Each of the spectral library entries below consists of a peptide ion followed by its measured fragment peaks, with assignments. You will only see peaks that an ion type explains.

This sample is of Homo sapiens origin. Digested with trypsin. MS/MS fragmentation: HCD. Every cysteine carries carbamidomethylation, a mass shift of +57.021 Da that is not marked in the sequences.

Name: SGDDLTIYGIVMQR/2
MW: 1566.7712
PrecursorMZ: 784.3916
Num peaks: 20
136.076 85 imm(Y)
143.119 41 GI-CO internal
171.113 40 GI internal
175.119 50 y1
260.087 67 b3
357.101 81 b4-H2O
375.115 289 b4
417.197 48 y3-NH3
434.219 78 y3
460.204 185 a5
488.194 62 b5
533.287 104 y4
571.236 245 b6-H2O
589.248 86 b6
646.372 84 y5
684.317 93 b7-H2O
703.396 559 y6
866.456 999 y7
979.544 548 y8
1080.584 636 y9
Confidence in the match: 99%

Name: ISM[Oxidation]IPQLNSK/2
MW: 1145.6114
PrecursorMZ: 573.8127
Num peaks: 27
129.102 91 y1-H2O
130.086 52 y1-NH3
147.113 59 y1
173.128 56 a2
201.123 27 b2
226.118 80 PQ internal
233.131 115 M[Oxidation]I-CO internal
234.144 25 y2
235.075 186 SM[Oxidation] internal
261.128 23 M[Oxidation]I internal
330.147 115 b3-H2O
339.204 18 IPQ internal
343.696 21 y6^2
348.155 214 b3
348.189 41 y3
453.246 43 PQLN internal
461.276 86 y4
540.278 19 b5-H2O
541.811 24 precursor-CH4SO^2
558.292 18 b5
669.353 53 y6-NH3
686.383 999 y6
799.468 175 y7
882.507 41 y8-CH4SO
946.496 47 y8
969.528 19 y9-CH4SO
1033.531 66 y9
Confidence in the match: 99%

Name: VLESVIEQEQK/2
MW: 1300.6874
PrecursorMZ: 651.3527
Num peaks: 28
102.055 99 imm(E)
129.102 152 y1-H2O
130.087 100 y1-NH3
147.113 156 y1
185.165 999 a2
187.107 42 SV internal
213.160 582 b2
215.139 149 LE-CO internal
217.082 44 ES internal
243.135 189 LE internal
257.160 49 y2-H2O
258.145 125 y2-NH3
275.172 126 y2
342.201 95 b3
386.204 74 y3-H2O
404.217 36 y3
411.227 151 b4-H2O
429.233 49 b4
510.293 45 b5-H2O
515.246 79 y4-NH3
528.302 36 b5
661.316 357 y5
774.400 666 y6
873.470 190 y7
960.500 518 y8
1071.543 162 y9-H2O
1072.510 31 y9-NH3
1089.543 621 y9
Confidence in the match: 99%

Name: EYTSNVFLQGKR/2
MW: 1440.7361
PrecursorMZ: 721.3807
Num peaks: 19
120.082 94 imm(F)
136.076 316 imm(Y)
175.120 112 y1
265.120 600 a2
293.114 175 b2
314.185 87 QGK internal
360.236 168 y3
376.150 181 b3-H2O
488.295 165 y4
524.805 113 y9^2
575.323 127 y10^2
601.384 324 y5
676.293 154 b6-H2O
712.376 303 precursor-H2O^2
748.452 999 y6
847.523 380 y7
961.564 440 y8
1048.598 400 y9
1149.640 466 y10
Confidence in the match: 99%

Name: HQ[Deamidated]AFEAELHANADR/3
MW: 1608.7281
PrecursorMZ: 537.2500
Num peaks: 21
175.118 540 y1
238.118 98 y4^2
239.113 273 a2
249.098 253 b2-H2O
267.108 581 b2
320.132 109 b3-H2O
342.163 399 y6^2
398.705 260 y7^2
475.225 264 y4
546.261 999 y5
614.259 94 b5
672.322 225 y12^2
683.323 561 y6
685.293 128 b6
778.389 422 y7-H2O
779.389 451 y7-NH3
796.403 265 y7
814.335 454 b7
925.453 102 y8
927.424 202 b8
996.483 101 y9
Confidence in the match: 99%

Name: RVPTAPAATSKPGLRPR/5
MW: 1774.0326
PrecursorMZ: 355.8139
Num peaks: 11
228.182 187 a2
256.177 705 b2
348.219 798 y6^2
417.581 264 y12^3
436.266 678 b4-H2O
454.274 240 b4
455.782 231 y8^2
506.307 268 y9^2
541.826 849 y10^2
577.342 999 y11^2
695.431 232 y6
Confidence in the match: 99%